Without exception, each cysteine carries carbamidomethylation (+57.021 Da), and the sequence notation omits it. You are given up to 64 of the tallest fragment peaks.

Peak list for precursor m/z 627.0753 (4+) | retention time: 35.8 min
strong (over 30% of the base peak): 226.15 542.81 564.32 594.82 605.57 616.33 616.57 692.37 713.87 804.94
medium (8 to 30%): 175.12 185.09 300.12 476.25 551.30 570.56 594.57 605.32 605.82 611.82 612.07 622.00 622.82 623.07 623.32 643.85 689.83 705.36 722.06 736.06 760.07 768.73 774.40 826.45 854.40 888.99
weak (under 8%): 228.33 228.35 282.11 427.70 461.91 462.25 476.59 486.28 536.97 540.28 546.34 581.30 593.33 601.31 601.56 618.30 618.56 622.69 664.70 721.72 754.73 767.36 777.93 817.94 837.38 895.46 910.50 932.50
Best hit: SPDGNKSPAPK[+43.0058]PSDLRPGDVSGKR
Confidence: 35%
Not ruled out: something else (65%)
Neutral mass: 2504.272 Da
Explained peaks: {"y1": 175.12, "b2": 185.09, "b3-H2O": 282.11, "b3": 300.12, "b9^2+": 427.70, "y13^3+": 461.91, "y13^3+ isotope": 462.25, "y9^2+": 486.28, "y10^2+": 542.81, "y5": 546.34, "y15^3+": 551.30, "b12-H2O^2+": 601.31, "y23^4+": 605.32, "y23^4+ isotope": 605.57, "y23^4+ 2nd isotope": 605.82, "p-NH3^4+": 622.82, "p-NH3^4+ isotope": 623.07, "p-NH3^4+ 2nd isotope": 623.32, "y12^2+": 643.85, "y13^2+": 692.37, "y21^3+": 736.06, "y22^3+": 774.40, "y14^2+": 777.93, "y15-NH3^2+": 817.94, "y15^2+": 826.45, "b9-NH3": 837.38, "b9": 854.40, "y17^2+": 910.50}

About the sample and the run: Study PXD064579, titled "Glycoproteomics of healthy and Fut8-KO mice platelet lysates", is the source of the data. The sample was prepared from Mus musculus. Conditions of this sample: material: platelet lysate; extract: HILIC glycopeptide enrichment of tryptic peptides. The peptides come from proteins digested with trypsin. Instrument and fragmentation method: Orbitrap Exploris 480, HCD.